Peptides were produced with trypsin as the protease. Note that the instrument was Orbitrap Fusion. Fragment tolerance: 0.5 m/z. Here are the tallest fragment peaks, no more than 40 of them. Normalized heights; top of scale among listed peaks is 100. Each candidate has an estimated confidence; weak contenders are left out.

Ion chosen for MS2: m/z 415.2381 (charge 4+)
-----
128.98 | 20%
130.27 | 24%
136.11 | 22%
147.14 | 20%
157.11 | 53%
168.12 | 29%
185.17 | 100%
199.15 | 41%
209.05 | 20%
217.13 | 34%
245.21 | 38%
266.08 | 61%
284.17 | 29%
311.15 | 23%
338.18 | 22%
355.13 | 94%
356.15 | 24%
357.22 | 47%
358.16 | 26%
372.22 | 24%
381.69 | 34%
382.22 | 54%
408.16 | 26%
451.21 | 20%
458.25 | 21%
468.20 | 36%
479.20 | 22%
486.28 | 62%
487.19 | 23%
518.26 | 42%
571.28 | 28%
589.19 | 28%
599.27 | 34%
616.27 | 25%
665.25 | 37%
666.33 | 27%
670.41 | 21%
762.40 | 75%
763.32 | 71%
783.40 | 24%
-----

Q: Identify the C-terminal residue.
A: Lysine [K].

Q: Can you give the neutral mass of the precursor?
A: (m/z − 1.00728) × 4 = 1656.923 Da.

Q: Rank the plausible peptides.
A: KLDELAIIPFYAHK
Conf.: confident, 99%

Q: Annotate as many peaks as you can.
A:
imm(Y)	136.11
y1	147.14
y2-H2O	266.08
y2	284.17
y3-NH3	338.18
y3	355.13
y3 iso1	356.15
b3	357.22
y6++	381.69
a4	458.25
b4-H2O	468.20
b4	486.28
b4 iso1	487.19
y4	518.26
b10++ or a5	571.28
b5	599.27
y5	665.25
b6	670.41
y6	762.40
b7	783.40

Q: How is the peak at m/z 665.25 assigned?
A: The signal at m/z 665.25 corresponds to y5, namely the last 5 residues (FYAHK), charge 1+.

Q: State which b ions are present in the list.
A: b3, b4, b5, b6 and b7.